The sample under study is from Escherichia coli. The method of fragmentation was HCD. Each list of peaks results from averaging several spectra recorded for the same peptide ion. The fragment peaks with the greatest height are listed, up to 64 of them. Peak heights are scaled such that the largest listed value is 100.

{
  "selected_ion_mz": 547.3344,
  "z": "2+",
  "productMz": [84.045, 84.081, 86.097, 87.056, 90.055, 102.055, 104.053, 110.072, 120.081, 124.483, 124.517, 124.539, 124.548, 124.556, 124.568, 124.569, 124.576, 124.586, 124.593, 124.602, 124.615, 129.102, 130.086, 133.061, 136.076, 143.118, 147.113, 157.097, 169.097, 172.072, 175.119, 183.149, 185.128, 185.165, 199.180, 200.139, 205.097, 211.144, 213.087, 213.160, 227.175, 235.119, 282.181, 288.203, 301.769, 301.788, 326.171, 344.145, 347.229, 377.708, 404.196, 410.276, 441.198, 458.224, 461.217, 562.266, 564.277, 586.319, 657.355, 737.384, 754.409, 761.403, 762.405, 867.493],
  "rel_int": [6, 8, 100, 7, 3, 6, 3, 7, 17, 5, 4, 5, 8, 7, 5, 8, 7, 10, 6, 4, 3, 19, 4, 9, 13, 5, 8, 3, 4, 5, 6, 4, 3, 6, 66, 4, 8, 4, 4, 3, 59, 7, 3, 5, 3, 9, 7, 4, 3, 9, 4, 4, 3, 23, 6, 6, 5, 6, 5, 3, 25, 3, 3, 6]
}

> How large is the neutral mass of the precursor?
1092.654 Da. Working: subtract the proton mass 1.00728 from the m/z, then multiply by 2.

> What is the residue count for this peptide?
The peptide has 10 residues.

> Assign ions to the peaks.
y1 +N 133.06, y4 +PDL 458.22, y5 +K 586.32, y6 +A 657.36, y7 +P 754.41, y7++ 377.71, y8 +L 867.49, b2 +II 227.18, y3-NH3 344.15, y4-NH3 441.20, y7-NH3 737.38, a2 199.18, internal PA 169.10, internal LP-CO 183.15, internal AK 200.14, internal LP 211.14, internal PD 213.09, internal LPA 282.18, internal PDL 326.17, internal LPAK 410.28, imm K-NH3 84.08, imm L/I 86.10, imm N 87.06

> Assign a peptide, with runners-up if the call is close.
IILPAKPDLN
ID confidence: 99%

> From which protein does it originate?
Putative ankyrin repeat protein YahD (yahD, P77736), residues 90 to 99.

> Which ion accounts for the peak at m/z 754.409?
It is y7 at m/z 754.409: the last 7 residues (PAKPDLN), charge 1+.

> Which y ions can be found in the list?
y1, y4, y5, y6, y7 and y8.

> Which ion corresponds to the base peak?
The identity of the m/z 86.097 peak is imm L/I: the immonium ion of leucine or isoleucine.